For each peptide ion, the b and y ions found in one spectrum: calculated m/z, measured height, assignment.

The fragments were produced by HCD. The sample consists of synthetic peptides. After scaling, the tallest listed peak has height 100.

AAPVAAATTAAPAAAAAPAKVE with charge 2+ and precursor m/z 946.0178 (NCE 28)
143.081(2) [b2]
240.134(25) [b3]
339.203(63) [b4]
375.224(12) [y3]
410.240(78) [b5]
446.261(3) [y4]
481.277(68) [b6]
498.280(1) [y11^2]
543.314(100) [y5]
552.314(39) [b7]
614.351(28) [y6]
653.362(16) [b8]
685.388(10) [y7]
754.409(18) [b9]
756.425(11) [y8]
825.446(16) [b10]
826.454(2) [y19^2]
827.462(7) [y9]
874.981(12) [y20^2]
896.484(16) [b11]
898.499(3) [y10]
995.552(92) [y11]
1064.573(1) [b13]
1066.589(55) [y12]
1135.611(3) [b14]
1137.626(41) [y13]
1206.648(4) [b15]
1238.674(41) [y14]
1277.685(2) [b16]
1339.722(55) [y15]
1348.722(2) [b17]
1410.759(40) [y16]
1481.796(25) [y17]
1552.833(17) [y18]
1651.901(3) [y19]

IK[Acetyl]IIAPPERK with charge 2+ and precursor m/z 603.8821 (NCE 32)
147.113(5) [y1]
284.197(100) [b2]
303.214(5) [y2]
313.685(2) [y5^2]
397.281(43) [b3]
462.287(2) [y8^2]
510.365(10) [b4]
529.309(3) [y4]
547.340(14) [y9^2]
581.402(4) [b5]
626.362(76) [y5]
697.399(51) [y6]
810.483(65) [y7]
923.567(84) [y8]
1093.673(2) [y9]

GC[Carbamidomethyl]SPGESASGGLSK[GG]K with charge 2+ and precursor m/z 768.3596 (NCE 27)
147.113(3) [y1]
218.059(8) [b2]
305.091(8) [b3]
389.251(3) [y2]
476.283(5) [y3]
539.280(1) [y10^2]
567.791(1) [y11^2]
588.208(3) [b6]
589.367(2) [y4]
616.318(100) [y12^2]
646.388(3) [y5]
659.833(46) [y13^2]
675.240(2) [b7]
703.410(9) [y6]
739.849(4) [y14^2]
746.277(3) [b8]
790.442(14) [y7]
833.309(2) [b9]
861.479(10) [y8]
948.511(24) [y9]
1060.436(1) [b12]
1077.553(5) [y10]
1134.575(8) [y11]
1231.628(32) [y12]
1318.660(9) [y13]
1389.606(2) [b14]

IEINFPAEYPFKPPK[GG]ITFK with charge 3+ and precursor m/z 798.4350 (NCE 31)
147.113(6) [y1]
243.134(96) [b2]
294.181(7) [y2]
356.218(12) [b3]
395.229(9) [y3]
470.261(8) [b4]
472.782(7) [y7^2]
508.313(5) [y4]
617.329(8) [b5]
658.890(11) [y10^2]
740.422(15) [y11^2]
804.943(3) [y12^2]
840.461(10) [y13^2]
847.504(4) [y6]
888.988(100) [y14^2]
944.556(67) [y7]
962.522(30) [y15^2]
1019.543(32) [y16^2]
1072.651(6) [y8]
1076.085(25) [y17^2]
1140.607(8) [y18^2]
1316.772(30) [y10]
1479.836(5) [y11]